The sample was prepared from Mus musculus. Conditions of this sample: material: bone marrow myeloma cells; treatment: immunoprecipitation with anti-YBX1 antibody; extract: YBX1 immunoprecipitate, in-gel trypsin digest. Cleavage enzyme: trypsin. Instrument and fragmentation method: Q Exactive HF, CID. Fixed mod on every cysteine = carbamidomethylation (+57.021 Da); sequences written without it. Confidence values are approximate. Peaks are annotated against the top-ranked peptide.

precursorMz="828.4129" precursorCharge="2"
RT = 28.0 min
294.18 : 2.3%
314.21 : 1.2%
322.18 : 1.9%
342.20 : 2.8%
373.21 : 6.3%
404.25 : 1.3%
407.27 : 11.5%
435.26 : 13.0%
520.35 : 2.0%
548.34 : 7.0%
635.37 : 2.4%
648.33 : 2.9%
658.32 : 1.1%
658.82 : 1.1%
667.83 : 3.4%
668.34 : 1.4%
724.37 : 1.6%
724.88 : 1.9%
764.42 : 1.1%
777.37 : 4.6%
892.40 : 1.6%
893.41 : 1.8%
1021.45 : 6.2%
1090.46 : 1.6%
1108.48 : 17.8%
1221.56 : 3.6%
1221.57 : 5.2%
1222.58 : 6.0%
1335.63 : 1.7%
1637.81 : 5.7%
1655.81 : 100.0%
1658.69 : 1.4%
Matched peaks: 294.18 [a_3] | 314.21 [LLS internal] | 322.18 [b_3] | 404.25 [y_3] | 407.27 [a_4] | 435.26 [b_4] | 520.35 [a_5] | 548.34 [b_5] | 635.37 [b_6] | 648.33 [y_5] | 658.82 [y_11-H2O++] | 667.83 [y_11++] | 724.37 [y_12++] | 764.42 [b_7] | 777.37 [y_6] | 892.40 [y_7] | 893.41 [y_7 M+1] | 1021.45 [y_8] | 1090.46 [y_9-H2O] | 1108.48 [y_9] | 1221.56 [y_10] | 1655.81 [precursor]
Top candidate: (-17.03)-QPLLLSEDEEDTKR
Assignment confidence: 99%
Elemental formula: C70H114N18O28
Precursor mass error: +3.8 ppm
Bonds covered: 9 of 13
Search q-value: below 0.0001
From protein: Eukaryotic translation initiation factor 3 subunit C (Eif3c, Q8R1B4)
Precursor neutral mass: 1654.811 Da